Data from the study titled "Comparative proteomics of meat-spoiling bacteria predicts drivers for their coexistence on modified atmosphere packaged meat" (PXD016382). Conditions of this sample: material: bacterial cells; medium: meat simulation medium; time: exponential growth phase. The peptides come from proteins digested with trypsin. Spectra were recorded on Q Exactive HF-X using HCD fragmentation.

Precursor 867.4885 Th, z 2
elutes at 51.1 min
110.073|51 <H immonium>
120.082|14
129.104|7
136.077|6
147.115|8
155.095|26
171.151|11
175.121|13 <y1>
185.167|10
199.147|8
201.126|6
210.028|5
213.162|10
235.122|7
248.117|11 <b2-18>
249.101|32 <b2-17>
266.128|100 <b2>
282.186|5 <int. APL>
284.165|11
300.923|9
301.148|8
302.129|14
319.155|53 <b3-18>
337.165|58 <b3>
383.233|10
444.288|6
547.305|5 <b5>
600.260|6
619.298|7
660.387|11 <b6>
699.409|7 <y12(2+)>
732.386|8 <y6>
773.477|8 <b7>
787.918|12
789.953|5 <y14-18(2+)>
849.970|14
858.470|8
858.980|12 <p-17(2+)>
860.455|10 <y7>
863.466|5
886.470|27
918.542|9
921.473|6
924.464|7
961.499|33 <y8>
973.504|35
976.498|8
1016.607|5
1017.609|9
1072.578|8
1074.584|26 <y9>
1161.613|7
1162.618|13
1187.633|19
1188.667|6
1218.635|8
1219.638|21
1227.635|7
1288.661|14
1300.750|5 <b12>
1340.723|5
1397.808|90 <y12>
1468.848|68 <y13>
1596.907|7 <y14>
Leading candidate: HQAPLLITQLNAMQR
Conf.: 99%
Other contenders: nothing close
PTMs: none
Chemical formula: C75H128N24O21S
Theoretical neutral mass: 1732.9407 Da
Error: +12.6 ppm
Share of listed intensity explained: 58%
Bonds covered: 10 of 14
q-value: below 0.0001
Order taken from the database: P4-L5, L10-A12, M13-Q14